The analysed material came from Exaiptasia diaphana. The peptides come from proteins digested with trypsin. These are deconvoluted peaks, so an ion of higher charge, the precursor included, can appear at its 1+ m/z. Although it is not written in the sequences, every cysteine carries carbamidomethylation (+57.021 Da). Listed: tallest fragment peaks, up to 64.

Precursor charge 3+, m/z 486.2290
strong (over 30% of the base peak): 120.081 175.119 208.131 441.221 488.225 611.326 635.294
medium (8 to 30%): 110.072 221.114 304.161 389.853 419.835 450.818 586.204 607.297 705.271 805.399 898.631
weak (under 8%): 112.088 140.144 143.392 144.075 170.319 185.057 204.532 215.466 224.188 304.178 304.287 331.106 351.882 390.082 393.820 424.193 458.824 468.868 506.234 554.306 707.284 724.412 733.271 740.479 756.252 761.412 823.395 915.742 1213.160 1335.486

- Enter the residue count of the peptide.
  A total of 11 residues.

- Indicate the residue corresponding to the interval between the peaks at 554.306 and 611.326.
  Subtraction gives 57.020, which matches the residue mass of glycine (G) (57.021).

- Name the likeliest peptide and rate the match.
  RFS[Phospho]DFLGLHER - confident

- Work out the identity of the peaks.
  [(110.072, "imm H"), (112.088, "imm R-NH3"), (120.081, "imm F"), (175.119, "y1"), (221.114, "y3++"), (304.161, "y2"), (304.178, "b2"), (424.193, "y3-NH3"), (441.221, "y3"), (488.225, "b4-H3PO4"), (554.306, "y4"), (586.204, "b4"), (611.326, "y5"), (635.294, "b5-H3PO4"), (724.412, "y6"), (733.271, "b5"), (805.399, "b7-H3PO4")]